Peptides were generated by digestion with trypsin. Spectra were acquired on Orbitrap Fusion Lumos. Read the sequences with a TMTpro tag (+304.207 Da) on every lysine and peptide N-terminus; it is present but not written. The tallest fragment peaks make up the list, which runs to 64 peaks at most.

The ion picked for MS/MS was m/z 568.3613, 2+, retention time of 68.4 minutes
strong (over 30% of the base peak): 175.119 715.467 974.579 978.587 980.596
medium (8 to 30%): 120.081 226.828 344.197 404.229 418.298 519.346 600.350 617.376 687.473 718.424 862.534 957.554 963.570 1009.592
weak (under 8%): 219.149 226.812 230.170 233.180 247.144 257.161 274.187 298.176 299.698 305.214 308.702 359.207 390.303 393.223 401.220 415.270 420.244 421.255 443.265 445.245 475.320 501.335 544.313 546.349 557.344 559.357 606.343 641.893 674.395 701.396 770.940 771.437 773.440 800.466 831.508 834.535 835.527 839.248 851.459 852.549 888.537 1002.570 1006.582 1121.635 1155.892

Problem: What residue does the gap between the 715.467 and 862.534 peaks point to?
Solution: The spacing comes out at 147.067. That corresponds to phenylalanine (F), residue mass 147.068.

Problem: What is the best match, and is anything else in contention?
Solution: ITPVFVR - 0.98

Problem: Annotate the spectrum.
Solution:
175.12: y1 +R
274.19: y2 +V
421.26: y3 +F
617.38: y5 +PV
718.42: y6 +T
418.30: b1 +I
519.35: b2 +T
715.47: b4 +PV
862.53: b5 +F
257.16: y2-NH3
404.23: y3-NH3
600.35: y5-NH3
701.40: y6-NH3
501.34: b2-H2O
390.30: a1
687.47: a4
834.54: a5
559.36: parent-H2O²⁺
298.18: int(TPV)
344.20: int(PVF)
443.27: int(PVFV)
445.25: int(TPVF)
120.08: immonium F
305.21: cleaved tag